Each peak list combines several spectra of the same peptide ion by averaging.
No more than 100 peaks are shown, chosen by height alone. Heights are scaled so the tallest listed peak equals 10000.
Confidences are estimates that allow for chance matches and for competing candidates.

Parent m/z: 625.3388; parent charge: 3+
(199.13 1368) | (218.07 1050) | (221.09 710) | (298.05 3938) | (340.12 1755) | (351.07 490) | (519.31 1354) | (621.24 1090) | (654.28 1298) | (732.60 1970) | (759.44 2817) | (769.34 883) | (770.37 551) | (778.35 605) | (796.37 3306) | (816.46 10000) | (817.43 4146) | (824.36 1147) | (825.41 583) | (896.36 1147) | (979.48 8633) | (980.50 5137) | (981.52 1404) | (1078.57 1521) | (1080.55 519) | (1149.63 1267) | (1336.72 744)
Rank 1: APELQGEAVYGLTELKR
ID confidence: 0.90
Not ruled out: none in contention
Mods: none | Matched intensity: 73% | Backbone bonds with an ion: 7 of 16 | Residues whose order the peaks leave open: A1-E3, Q5-E7, L12-R17
Annotated peaks: 298.05: b3; 732.60: y13(2+); 759.44: y6; 778.35: b8-H2O; 796.37: b8; 816.46: y7; 817.43: y7 iso1; 979.48: y8; 980.50: y8 iso1; 1078.57: y9; 1149.63: y10

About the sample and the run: This one is from Zea mays. Fragment ions were generated by HCD. Fragment masses are of low resolution, good to about 0.5 m/z.